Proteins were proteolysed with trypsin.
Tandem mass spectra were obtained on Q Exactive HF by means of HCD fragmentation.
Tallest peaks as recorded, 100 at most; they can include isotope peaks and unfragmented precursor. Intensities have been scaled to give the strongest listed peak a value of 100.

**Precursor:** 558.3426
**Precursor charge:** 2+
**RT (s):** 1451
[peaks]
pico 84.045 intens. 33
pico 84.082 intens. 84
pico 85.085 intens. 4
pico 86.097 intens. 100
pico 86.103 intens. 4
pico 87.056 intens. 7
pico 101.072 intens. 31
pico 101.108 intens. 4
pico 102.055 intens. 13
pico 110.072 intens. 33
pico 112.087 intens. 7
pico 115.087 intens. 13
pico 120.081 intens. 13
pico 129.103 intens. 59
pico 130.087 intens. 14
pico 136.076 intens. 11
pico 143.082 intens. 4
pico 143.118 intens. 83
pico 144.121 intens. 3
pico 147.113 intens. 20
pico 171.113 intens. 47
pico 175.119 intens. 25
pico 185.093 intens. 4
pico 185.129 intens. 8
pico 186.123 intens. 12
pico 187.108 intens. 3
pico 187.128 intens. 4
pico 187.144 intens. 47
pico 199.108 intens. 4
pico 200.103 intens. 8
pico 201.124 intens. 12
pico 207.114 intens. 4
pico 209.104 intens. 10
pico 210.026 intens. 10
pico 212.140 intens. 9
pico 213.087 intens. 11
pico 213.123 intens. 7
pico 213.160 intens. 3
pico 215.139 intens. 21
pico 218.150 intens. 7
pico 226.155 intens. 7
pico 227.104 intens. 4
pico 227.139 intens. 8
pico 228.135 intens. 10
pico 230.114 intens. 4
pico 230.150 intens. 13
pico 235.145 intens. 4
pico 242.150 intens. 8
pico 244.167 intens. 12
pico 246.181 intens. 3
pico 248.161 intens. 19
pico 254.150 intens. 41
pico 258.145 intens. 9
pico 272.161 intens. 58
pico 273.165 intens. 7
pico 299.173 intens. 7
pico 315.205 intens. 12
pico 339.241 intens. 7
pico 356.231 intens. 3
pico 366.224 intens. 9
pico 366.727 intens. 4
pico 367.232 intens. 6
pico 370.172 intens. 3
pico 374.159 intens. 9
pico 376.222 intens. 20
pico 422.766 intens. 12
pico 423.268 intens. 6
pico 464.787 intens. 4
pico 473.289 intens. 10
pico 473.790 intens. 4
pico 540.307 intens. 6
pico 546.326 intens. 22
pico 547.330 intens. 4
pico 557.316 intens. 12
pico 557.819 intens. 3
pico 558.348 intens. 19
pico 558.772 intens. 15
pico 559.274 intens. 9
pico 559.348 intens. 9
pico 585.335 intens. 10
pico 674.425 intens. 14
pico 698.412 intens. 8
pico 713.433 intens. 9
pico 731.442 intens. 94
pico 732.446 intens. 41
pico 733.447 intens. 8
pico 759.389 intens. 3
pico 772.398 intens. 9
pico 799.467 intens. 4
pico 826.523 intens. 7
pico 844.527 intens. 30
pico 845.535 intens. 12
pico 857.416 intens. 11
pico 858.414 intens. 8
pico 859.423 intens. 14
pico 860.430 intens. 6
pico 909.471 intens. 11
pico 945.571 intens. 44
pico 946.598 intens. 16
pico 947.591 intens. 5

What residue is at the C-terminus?
Lysine, K.

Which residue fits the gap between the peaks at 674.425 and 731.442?
The gap comes to 57.017. The residue that fits is glycine (G), residue mass 57.021.

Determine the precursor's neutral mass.
M = (m/z − 1.00728) × 2 = 1114.671 Da.

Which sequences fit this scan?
{"AVTIGKGIGATK": "99%"}

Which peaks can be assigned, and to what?
* 147.113 = y1
* 248.161 = y2
* 376.222 = y4
* 546.326 = y6
* 674.425 = y7
* 731.442 = y8
* 366.224 = y8++
* 844.527 = y9
* 422.766 = y9++
* 945.571 = y10
* 473.289 = y10++
* 171.113 = b2
* 272.161 = b3
* 129.103 = y1-H2O
* 130.087 = y1-NH3
* 230.150 = y2-H2O
* 713.433 = y8-H2O
* 826.523 = y9-H2O
* 254.150 = b3-H2O
* 367.232 = b4-H2O
* 143.118 = a2
* 244.167 = a3
* 186.123 = GK internal
* 187.144 = TI-CO internal
* 201.124 = VT internal
* 215.139 = TI internal
* 228.135 = GIG internal
* 230.114 = GAT internal
* 242.150 = IGA internal
* 299.173 = GIGA internal
* 356.231 = IGKG internal
* 84.082 = imm. K-NH3
* 86.097 = imm. L/I
* 101.108 = imm. K
* 85.085 = imm. K-NH3 13C
* 144.121 = a2 13C
* 187.128 = GK internal 13C
* 273.165 = b3 13C
* 366.727 = y8++ 13C
* 423.268 = y9++ 13C
* 473.790 = y10++ 13C
* 547.330 = y6 13C
* 732.446 = y8 13C
* 733.447 = y8 13C2
* 845.535 = y9 13C